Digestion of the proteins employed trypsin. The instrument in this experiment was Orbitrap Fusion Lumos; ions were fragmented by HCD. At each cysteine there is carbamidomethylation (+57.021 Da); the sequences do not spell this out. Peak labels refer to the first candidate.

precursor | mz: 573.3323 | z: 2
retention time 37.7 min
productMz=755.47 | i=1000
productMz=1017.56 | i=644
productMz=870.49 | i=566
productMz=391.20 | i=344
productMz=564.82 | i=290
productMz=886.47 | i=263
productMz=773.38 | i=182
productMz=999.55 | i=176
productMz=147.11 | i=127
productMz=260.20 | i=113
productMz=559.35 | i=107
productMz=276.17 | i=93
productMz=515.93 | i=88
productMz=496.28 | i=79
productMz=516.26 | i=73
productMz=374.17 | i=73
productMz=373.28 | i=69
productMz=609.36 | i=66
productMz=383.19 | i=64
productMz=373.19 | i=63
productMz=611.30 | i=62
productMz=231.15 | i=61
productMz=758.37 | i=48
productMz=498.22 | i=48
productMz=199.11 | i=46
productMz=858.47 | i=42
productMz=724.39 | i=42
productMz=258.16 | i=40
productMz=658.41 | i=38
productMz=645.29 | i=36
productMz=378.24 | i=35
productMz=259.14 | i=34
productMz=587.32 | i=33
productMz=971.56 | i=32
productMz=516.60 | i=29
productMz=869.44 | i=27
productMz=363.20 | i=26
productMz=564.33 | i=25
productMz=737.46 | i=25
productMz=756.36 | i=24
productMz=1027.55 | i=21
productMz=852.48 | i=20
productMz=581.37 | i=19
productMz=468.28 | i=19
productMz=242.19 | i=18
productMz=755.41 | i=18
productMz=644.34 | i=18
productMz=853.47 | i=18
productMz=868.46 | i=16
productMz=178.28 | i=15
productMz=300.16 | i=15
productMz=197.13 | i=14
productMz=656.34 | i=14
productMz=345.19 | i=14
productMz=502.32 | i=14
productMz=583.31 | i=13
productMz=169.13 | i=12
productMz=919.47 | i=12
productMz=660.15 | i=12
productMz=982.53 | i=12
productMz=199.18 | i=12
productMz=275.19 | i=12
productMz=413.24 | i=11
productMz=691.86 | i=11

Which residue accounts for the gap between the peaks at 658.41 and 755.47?
The distance between the peaks is 97.06, which fits the residue mass of proline (P), 97.05.

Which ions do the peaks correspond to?
147.11 = y1 +K, 260.20 = y2 +L, 373.28 = y3 +I, 502.32 = y4 +E, 559.35 = y5 +G, 658.41 = y6 +V, 755.47 = y7 +P, 378.24 = y7²⁺, 870.49 = y8 +D, 1017.56 = y9 +F, 276.17 = b2 +KF, 391.20 = b3 +D, 587.32 = b5 +PV, 644.34 = b6 +G, 773.38 = b7 +E, 886.47 = b8 +I, 999.55 = b9 +L, 242.19 = y2-H2O, 737.46 = y7-H2O, 852.48 = y8-H2O, 853.47 = y8-NH3, 258.16 = b2-H2O, 259.14 = b2-NH3, 373.19 = b3-H2O, 374.17 = b3-NH3, 756.36 = b7-NH3, 868.46 = b8-H2O, 869.44 = b8-NH3, 982.53 = b9-NH3, 363.20 = a3, 858.47 = a8, 971.56 = a9, 564.33 = parent-H2O²⁺, 564.82 = parent-NH3²⁺, 169.13 = PV-CO internal, 197.13 = PV internal, 300.16 = GEI internal, 383.19 = PVGE internal, 413.24 = GEIL internal, 496.28 = PVGEI internal, 609.36 = PVGEIL internal

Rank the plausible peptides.
1. KFDPVGEILK (prob. 0.99)